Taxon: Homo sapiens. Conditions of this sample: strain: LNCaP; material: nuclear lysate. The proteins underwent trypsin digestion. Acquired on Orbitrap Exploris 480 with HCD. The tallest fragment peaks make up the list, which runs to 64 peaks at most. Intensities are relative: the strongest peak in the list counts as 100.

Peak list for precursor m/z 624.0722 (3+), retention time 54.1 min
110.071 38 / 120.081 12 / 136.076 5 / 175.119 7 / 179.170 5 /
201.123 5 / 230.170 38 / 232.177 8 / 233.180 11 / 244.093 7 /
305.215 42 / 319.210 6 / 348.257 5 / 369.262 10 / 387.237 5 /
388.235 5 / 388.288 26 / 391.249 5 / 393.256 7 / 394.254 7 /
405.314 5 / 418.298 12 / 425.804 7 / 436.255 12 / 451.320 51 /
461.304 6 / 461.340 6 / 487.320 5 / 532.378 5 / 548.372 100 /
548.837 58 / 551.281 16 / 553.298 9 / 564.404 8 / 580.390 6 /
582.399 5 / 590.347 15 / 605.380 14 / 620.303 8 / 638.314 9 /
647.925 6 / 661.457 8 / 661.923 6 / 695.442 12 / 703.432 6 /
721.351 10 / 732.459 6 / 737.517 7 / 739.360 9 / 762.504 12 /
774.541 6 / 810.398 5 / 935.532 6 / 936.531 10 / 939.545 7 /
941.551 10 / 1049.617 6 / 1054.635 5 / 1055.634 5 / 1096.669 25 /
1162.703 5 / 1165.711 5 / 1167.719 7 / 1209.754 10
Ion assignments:
ion	m/z
y1	451.320
y2	548.372
y3	661.457
y4	774.541
b1	737.517
b1²⁺	369.262
b2²⁺	425.804
b4	1096.669
b4²⁺	548.837
b5	1209.754
b5²⁺	605.380
b6²⁺	661.923
cleaved tag	305.215
Suggested sequence: [TMTpro]-K[TMTpro]LMDLLPK[TMTpro] (secure, 99%)
Modified residues: a TMTpro tag on the N-terminus, a TMTpro tag on K1 and a TMTpro tag on K8; Calculated monoisotopic mass: 1869.1943 Da; Precursor mass error: +0.2 ppm; Protein match: Cleavage and polyadenylation specificity factor subunit 6 (CPSF6, Q16630); Taxon: Homo sapiens; Measured neutral mass: 1869.195 Da